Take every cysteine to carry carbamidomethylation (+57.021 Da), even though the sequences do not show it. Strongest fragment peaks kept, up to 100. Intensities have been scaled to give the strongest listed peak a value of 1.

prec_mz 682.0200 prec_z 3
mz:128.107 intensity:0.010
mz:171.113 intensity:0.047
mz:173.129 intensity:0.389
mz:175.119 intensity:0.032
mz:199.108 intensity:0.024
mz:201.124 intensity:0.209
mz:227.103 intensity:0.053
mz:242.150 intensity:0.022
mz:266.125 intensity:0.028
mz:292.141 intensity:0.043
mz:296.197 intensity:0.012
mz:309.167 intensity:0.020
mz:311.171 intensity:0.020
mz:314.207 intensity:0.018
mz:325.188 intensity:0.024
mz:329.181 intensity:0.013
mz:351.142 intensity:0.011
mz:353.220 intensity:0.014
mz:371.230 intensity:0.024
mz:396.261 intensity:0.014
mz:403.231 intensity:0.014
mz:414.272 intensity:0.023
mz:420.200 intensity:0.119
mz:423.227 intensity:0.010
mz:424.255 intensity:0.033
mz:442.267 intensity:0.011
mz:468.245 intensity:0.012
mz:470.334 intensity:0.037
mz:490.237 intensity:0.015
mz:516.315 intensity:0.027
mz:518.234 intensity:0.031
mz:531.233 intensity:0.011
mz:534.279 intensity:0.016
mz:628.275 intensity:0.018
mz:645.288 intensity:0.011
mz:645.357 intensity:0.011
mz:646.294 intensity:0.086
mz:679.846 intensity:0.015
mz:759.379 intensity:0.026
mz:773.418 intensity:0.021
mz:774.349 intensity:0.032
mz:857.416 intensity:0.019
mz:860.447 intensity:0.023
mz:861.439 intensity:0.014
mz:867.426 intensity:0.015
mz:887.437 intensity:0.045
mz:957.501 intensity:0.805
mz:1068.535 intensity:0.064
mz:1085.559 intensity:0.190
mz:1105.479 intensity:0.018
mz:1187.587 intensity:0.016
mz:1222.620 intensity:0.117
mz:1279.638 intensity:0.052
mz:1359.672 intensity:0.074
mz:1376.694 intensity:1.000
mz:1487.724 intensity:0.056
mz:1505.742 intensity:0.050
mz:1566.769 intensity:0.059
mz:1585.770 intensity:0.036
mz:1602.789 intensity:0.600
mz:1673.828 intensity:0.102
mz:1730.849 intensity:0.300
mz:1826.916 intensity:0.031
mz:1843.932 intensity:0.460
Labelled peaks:
175.119 y1 +R
403.231 y3 +VE
516.315 y4 +I
645.357 y5 +E
773.418 y7 +GA
860.447 y8 +S
957.501 y9 +P
1085.559 y10 +Q
1222.620 y11 +H
1279.638 y12 +G
1376.694 y13 +P
1505.742 y14 +E
1602.789 y15 +P
1673.828 y16 +A
1730.849 y17 +G
1843.932 y18 +L
201.124 b2 +TV
314.207 b3 +L
371.230 b4 +G
442.267 b5 +A
1068.535 y10-NH3
534.279 y10-H2O(2+)
1359.672 y13-NH3
679.846 y13-H2O(2+)
1487.724 y14-H2O
1585.770 y15-NH3
857.416 y17-NH3(2+)
1826.916 y18-NH3
296.197 b3-H2O
353.220 b4-H2O
424.255 b5-H2O
173.129 a2
414.272 a5
171.113 internal LG
199.108 internal PE-CO
227.103 internal PE
242.150 internal LGA
266.125 internal HQ
292.141 internal PGH
420.200 internal PGHQ
518.234 internal PEPGH
646.294 internal PEPGHQ
Match: TVLGAPEPGHQPSGAEIVER
Reliability: 0.99
Chemical formula: C88H142N26O30 | Calculated mass: 2043.0385 Da | Mass error: -0.2 ppm | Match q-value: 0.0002 | Order taken from the database: T1-V2, G14-A15, V18-E19

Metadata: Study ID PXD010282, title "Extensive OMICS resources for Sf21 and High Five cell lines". Species in the dataset: Spodoptera frugiperda and Trichoplusia ni. Sample details: strain: High Five; material: cells; extract: tryptic peptides, high pH reversed-phase prefractionated; method: MaxQuant Andromeda peak list, HCD FTMS. The enzyme used for digestion was trypsin. Note that fragments of known charge are reported as if singly charged.